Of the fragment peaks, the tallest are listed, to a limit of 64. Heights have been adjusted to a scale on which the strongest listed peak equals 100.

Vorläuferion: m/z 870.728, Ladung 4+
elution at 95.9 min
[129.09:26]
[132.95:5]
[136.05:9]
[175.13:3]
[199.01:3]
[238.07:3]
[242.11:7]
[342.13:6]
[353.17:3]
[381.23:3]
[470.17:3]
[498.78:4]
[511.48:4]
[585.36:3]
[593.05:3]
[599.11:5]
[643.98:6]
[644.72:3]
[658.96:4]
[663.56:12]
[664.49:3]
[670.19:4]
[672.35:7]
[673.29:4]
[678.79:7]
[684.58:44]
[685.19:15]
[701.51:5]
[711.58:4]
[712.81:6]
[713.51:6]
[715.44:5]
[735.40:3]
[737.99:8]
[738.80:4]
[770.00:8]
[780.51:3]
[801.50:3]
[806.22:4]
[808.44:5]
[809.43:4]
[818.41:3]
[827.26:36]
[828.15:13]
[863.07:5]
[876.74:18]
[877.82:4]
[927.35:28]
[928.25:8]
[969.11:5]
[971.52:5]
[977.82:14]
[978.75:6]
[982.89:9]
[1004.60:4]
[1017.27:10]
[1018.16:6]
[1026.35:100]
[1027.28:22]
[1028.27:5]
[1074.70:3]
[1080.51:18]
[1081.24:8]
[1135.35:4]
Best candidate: LKPPFPAGAGLYGC[Carbamidomethyl]PTTVNNVESIAVAPTILRR, 90%
Modified residues: carbamidomethylation on C14
Formula: C157H255N43O44S
Intensity explained: 52%
Bond coverage: 10 of 32
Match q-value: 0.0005
Order taken from the database: L1-K2, P3-G13, N20-V21, E22-R32
Fragment annotation:
[129.09:26] ?
[132.95:5] ?
[136.05:9] imm Y
[175.13:3] y1
[199.01:3] ?
[238.07:3] ?
[242.11:7] b2
[342.13:6] ?
[353.17:3] ?
[381.23:3] ?
[470.17:3] ?
[498.78:4] ?
[511.48:4] ?
[585.36:3] ?
[593.05:3] ?
[599.11:5] ?
[643.98:6] ?
[644.72:3] ?
[658.96:4] ?
[663.56:12] y12++
[664.49:3] ?
[670.19:4] ?
[672.35:7] ?
[673.29:4] ?
[678.79:7] ?
[684.58:44] y19+++
[685.19:15] ?
[701.51:5] ?
[711.58:4] ?
[712.81:6] ?
[713.51:6] ?
[715.44:5] ?
[735.40:3] ?
[737.99:8] y20+++
[738.80:4] ?
[770.00:8] ?
[780.51:3] ?
[801.50:3] ?
[806.22:4] ?
[808.44:5] ?
[809.43:4] ?
[818.41:3] ?
[827.26:36] y15++
[828.15:13] ?
[863.07:5] ?
[876.74:18] y16++
[877.82:4] ?
[927.35:28] y17++
[928.25:8] ?
[969.11:5] ?
[971.52:5] b19++
[977.82:14] y18++
[978.75:6] ?
[982.89:9] ?
[1004.60:4] ?
[1017.27:10] y19-H2O++
[1018.16:6] ?
[1026.35:100] y19++
[1027.28:22] ?
[1028.27:5] ?
[1074.70:3] ?
[1080.51:18] y31+++
[1081.24:8] ?
[1135.35:4] ?

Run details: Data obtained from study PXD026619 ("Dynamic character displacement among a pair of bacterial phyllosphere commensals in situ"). The study covers Rhizobium sp. Leaf68 and Sphingomonas sp. Leaf257. Proteins were cut into peptides with trypsin. The fragmentation method was HCD, and the measurements were made on Orbitrap Fusion. Low-resolution MS/MS; allow 0.5 m/z on fragment masses.